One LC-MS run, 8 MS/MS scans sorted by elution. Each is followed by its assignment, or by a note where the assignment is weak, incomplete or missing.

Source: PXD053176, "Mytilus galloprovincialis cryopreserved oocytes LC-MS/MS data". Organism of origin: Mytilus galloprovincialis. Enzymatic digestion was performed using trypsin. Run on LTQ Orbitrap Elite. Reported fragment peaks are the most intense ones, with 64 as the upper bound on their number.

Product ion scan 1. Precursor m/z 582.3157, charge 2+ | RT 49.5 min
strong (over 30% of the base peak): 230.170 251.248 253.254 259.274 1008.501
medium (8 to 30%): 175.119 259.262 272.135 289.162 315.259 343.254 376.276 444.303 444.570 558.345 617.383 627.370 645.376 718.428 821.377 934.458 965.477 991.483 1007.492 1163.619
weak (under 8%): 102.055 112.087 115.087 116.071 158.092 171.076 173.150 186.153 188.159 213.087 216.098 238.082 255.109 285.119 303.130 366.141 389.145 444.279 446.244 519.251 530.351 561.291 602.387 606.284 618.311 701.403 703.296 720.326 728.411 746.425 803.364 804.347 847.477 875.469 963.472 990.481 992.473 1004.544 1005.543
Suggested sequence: (tmt)-LTNSSE(me)NR (confidence 40%); alternatively something unlisted (confidence 60%)
What each peak is:
m/z 230.170: cleaved tag
m/z 175.119: y1
m/z 289.162: y2
m/z 1163.619: p
m/z 558.345: b3
m/z 272.135: y2-NH3
m/z 315.259: a1
m/z 821.377: y7
m/z 343.254: b1
m/z 645.376: b4
m/z 444.303: b2
m/z 617.383: a4
m/z 627.370: b4-H2O
m/z 158.092: y1-NH3
m/z 606.284: y5
m/z 875.469: b6
m/z 847.477: a6
m/z 720.326: y6
m/z 519.251: y4
m/z 285.119: int TNS-H2O
m/z 303.130: int TNS
m/z 804.347: y7-NH3
m/z 112.087: imm(R-NH3)
m/z 803.364: y7-H2O
m/z 530.351: a3
m/z 703.296: y6-NH3

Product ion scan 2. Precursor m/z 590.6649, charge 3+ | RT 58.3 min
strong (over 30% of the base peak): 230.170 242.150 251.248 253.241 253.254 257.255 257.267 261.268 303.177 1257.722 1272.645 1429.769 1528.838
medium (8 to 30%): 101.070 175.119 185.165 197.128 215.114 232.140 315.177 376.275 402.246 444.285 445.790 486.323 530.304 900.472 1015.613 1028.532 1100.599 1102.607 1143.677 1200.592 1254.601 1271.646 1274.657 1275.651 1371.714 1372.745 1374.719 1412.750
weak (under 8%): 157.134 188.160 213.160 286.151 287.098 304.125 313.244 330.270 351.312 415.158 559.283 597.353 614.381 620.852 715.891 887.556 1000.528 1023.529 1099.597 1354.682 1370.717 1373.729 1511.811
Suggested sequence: GALVGDNQQK(tmt)QVAGR (confidence 99%)
Explained intensity: 39%
What each peak is:
m/z 1429.769: y11
m/z 230.170: cleaved tag
m/z 242.150: b3
m/z 1528.838: y12
m/z 1257.722: y9
m/z 303.177: y3
m/z 175.119: y1
m/z 101.070: a2
m/z 1015.613: y7
m/z 1412.750: y11-NH3
m/z 530.304: y5
m/z 1372.745: y10
m/z 232.140: y2
m/z 1143.677: y8
m/z 215.114: y2-NH3
m/z 402.246: y4
m/z 444.285: y6^2
m/z 887.556: y6
m/z 286.151: y3-NH3
m/z 287.098: int GDN
m/z 415.158: int GDNQ
m/z 620.852: b10^2
m/z 614.381: int QQK(tmt)
m/z 1511.811: y12-NH3

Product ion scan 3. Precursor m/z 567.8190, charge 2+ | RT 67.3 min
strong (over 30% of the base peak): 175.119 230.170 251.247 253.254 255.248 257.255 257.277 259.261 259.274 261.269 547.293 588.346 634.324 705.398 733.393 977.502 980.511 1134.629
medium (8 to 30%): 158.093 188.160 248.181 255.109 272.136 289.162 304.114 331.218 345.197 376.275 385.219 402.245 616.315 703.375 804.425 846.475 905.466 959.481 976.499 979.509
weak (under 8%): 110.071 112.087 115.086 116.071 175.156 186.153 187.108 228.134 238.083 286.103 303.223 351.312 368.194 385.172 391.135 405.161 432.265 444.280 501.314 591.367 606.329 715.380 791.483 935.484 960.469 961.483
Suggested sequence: (tmt)-TTDSVLNR (confidence 99%)
Explained intensity: 40%
What each peak is:
m/z 230.170: cleaved tag
m/z 634.324: b4
m/z 588.346: y5
m/z 547.293: b3
m/z 1134.629: p
m/z 175.119: y1
m/z 733.393: b5
m/z 705.398: a5
m/z 272.136: y2-NH3
m/z 616.315: b4-H2O
m/z 331.218: b1
m/z 703.375: y6
m/z 158.093: y1-NH3
m/z 385.219: y3-NH3
m/z 289.162: y2
m/z 304.114: int TDS
m/z 846.475: b6
m/z 804.425: y7
m/z 402.245: y3
m/z 303.223: a1
m/z 606.329: a4
m/z 286.103: int TDS-H2O
m/z 112.087: imm(R-NH3)
m/z 432.265: b2
m/z 715.380: b5-H2O
m/z 501.314: y4

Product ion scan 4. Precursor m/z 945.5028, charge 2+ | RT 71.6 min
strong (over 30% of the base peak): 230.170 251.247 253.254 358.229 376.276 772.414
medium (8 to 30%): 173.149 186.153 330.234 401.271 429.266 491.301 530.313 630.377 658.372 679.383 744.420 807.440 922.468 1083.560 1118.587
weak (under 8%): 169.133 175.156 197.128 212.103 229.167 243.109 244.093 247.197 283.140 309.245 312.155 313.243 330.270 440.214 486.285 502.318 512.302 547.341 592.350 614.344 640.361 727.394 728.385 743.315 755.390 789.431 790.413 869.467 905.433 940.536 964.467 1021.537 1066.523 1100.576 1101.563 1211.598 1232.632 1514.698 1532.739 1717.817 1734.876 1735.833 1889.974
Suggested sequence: none found

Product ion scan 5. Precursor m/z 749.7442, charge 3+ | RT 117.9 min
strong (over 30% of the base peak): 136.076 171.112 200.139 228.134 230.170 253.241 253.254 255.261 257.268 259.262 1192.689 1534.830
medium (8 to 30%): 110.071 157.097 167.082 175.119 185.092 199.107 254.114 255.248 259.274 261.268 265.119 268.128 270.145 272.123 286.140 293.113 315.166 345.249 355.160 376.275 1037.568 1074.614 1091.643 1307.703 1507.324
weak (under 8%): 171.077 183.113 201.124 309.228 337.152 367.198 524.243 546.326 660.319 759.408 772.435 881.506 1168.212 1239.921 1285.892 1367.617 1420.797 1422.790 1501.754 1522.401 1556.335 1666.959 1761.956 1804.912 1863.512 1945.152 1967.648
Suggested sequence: TPSSININLDTPIK(tmt)GYER (confidence 99%)
Explained intensity: 38%
What each peak is:
m/z 230.170: cleaved tag
m/z 1534.830: y11
m/z 136.076: imm(Y)
m/z 1192.689: y8
m/z 171.112: a2
m/z 199.107: b2
m/z 1091.643: y7
m/z 254.114: y4-NH3^2
m/z 175.119: y1
m/z 1307.703: y9
m/z 355.160: b4-H2O
m/z 272.123: int PSS
m/z 268.128: b3-H2O
m/z 315.166: int SIN
m/z 1074.614: y7-NH3
m/z 286.140: b3
m/z 546.326: y7^2
m/z 524.243: y4
m/z 759.408: y11-NH3^2
m/z 1420.797: y10
m/z 1761.956: y13
m/z 881.506: y5

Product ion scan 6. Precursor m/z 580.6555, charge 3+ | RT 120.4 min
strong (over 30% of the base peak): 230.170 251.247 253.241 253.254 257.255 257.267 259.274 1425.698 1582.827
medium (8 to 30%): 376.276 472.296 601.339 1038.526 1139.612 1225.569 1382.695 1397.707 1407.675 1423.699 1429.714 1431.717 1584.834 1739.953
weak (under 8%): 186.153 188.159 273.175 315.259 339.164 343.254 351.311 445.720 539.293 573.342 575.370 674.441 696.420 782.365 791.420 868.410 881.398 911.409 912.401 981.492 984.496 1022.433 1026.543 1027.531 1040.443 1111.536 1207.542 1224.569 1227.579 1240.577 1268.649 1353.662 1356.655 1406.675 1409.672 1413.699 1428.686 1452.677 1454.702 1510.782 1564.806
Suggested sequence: (tmt)-LEEISNEVAQK(tmt) + a sodium ion in place of a proton (+21.982 Da) (site open) (confidence 35%); alternatively something unlisted (confidence 65%)
What each peak is:
m/z 230.170: cleaved tag
m/z 1739.953: p
m/z 601.339: b3
m/z 376.276: y1
m/z 472.296: b2
m/z 1397.707: y10
m/z 315.259: a1
m/z 343.254: b1
m/z 1026.543: y7
m/z 575.370: y3
m/z 674.441: y4
m/z 573.342: a3

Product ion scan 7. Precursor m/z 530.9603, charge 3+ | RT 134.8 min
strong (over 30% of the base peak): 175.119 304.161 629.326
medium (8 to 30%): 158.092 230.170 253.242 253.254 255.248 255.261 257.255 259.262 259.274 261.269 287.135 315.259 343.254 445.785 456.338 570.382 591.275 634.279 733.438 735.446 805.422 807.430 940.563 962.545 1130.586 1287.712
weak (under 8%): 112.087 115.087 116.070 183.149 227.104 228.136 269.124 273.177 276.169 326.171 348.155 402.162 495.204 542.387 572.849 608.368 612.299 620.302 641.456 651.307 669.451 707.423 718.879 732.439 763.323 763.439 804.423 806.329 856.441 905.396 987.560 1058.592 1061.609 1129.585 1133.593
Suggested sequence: (tmt)-IINVVGDPIDER and a sodium ion in place of a proton (+21.982 Da), position not fixed by the fragments (confidence 90%)
What each peak is:
m/z 304.161: y2
m/z 629.326: y5
m/z 175.119: y1
m/z 230.170: cleaved tag
m/z 962.545: b7
m/z 570.382: b3
m/z 343.254: b1
m/z 456.338: b2
m/z 315.259: a1
m/z 1287.712: b10
m/z 287.135: y2-NH3
m/z 158.092: y1-NH3
m/z 669.451: b4
m/z 402.162: y3-NH3
m/z 326.171: int PID
m/z 112.087: imm(R-NH3)
m/z 612.299: y5-NH3
m/z 641.456: a4
m/z 348.155: int D(na)PI
m/z 806.329: y7-NH3
m/z 228.136: int IN
m/z 905.396: y8-NH3
m/z 542.387: a3

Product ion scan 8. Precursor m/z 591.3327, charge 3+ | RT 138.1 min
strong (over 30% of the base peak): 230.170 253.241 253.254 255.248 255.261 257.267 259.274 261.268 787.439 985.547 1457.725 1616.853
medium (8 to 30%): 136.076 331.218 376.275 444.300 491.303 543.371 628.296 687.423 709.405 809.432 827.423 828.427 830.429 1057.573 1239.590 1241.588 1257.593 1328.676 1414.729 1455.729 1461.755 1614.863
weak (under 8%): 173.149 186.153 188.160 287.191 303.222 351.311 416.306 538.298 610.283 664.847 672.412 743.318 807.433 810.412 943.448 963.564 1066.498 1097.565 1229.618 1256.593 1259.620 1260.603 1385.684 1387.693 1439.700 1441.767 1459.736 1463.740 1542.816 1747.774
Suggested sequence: (tmt)-TIVEDYIPVDK(tmt) plus a sodium ion in place of a proton (+21.982 Da), site not determined (confidence 40%); alternatively something unlisted (confidence 60%)
What each peak is:
m/z 230.170: cleaved tag
m/z 376.275: y1
m/z 331.218: b1
m/z 687.423: y4
m/z 444.300: b2
m/z 491.303: y2
m/z 543.371: b3
m/z 1328.676: y9
m/z 136.076: imm(Y)
m/z 1441.767: y10
m/z 303.222: a1
m/z 672.412: b4
m/z 963.564: y6
m/z 664.847: y9^2
m/z 416.306: a2
m/z 1229.618: y8